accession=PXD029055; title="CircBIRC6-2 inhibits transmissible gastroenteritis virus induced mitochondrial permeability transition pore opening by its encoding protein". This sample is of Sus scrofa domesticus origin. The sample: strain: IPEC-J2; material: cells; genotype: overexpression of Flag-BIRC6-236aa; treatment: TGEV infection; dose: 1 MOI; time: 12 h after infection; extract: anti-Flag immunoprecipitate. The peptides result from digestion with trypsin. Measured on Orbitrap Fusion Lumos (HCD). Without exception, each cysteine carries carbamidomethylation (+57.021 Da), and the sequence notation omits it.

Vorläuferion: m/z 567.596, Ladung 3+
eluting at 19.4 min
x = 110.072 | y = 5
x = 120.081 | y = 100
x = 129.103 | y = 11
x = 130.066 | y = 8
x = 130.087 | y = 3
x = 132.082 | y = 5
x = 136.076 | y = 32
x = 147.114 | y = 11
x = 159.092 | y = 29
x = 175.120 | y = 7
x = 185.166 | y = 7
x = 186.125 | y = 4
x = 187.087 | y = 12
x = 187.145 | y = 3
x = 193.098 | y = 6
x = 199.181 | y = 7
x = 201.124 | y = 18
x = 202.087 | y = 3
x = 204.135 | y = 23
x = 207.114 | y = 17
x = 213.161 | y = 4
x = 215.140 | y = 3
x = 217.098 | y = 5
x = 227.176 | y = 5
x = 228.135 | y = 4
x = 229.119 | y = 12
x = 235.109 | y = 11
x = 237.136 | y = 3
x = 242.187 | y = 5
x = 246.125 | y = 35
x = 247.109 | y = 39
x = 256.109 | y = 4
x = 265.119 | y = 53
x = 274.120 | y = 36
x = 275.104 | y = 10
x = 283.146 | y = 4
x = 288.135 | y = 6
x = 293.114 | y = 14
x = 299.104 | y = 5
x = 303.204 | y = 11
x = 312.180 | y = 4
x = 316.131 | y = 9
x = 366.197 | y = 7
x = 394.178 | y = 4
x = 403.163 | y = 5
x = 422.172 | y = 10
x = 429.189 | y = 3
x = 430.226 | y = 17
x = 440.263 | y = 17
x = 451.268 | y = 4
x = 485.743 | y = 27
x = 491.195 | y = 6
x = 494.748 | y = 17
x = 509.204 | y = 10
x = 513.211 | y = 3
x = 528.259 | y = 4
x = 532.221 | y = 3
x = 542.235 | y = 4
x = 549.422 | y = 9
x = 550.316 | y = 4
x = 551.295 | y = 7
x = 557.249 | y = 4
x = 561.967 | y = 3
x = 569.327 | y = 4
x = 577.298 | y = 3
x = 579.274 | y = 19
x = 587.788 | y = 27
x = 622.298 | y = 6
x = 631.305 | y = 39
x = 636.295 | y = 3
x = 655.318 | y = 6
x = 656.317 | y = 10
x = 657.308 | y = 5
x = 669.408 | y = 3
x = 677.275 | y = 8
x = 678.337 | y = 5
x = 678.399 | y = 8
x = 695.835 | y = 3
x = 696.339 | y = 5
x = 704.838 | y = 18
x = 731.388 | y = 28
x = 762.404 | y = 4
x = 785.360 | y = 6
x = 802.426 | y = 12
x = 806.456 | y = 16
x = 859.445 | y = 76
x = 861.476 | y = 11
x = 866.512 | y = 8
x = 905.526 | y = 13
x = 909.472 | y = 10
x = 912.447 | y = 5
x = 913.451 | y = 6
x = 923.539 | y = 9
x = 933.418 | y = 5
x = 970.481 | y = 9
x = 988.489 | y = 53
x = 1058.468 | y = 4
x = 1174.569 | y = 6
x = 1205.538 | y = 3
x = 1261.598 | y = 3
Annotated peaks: 147.114 = y1; 204.135 = y2; 303.204 = y3; 440.263 = y4; 731.388 = y6; 366.197 = y6++; 802.426 = y7; 859.445 = y8; 430.226 = y8++; 988.489 = y9; 494.748 = y9++; 1174.569 = y10; 587.788 = y10++; 1261.598 = y11; 631.305 = y11++; 704.838 = y12++; 293.114 = b2; 129.103 = y1-H2O; 130.087 = y1-NH3; 186.125 = y2-H2O; 551.295 = y5-NH3; 970.481 = y9-H2O; 485.743 = y9-H2O++; 579.274 = y10-NH3++; 622.298 = y11-H2O++; 695.835 = y12-H2O++; 275.104 = b2-H2O; 422.172 = b3-H2O; 509.204 = b4-H2O; 265.119 = a2; 207.114 = int(FS-CO); 217.098 = int(FS-H2O); 235.109 = int(FS); 237.136 = int(HV); 246.125 = int(SW-CO); 256.109 = int(SW-H2O); 274.120 = int(SW); 288.135 = int(WE-CO); 316.131 = int(WE); 403.163 = int(SWE); 429.189 = int(YQH); 528.259 = int(YQHV); 110.072 = immonium H; 120.081 = immonium F; 136.076 = immonium Y; 159.092 = immonium W; 696.339 = y12-H2O++ iso1
Candidate sequences:
#1 EYFSWEGAYQHVGK (99%)
PTMs: none; Molecular formula: C80H105N19O23; Share of listed intensity explained: 70%; Bonds covered: 11 of 13; Neutral mass: 1699.766 Da; Order not shown by the fragments: E1-Y2, Y9-Q10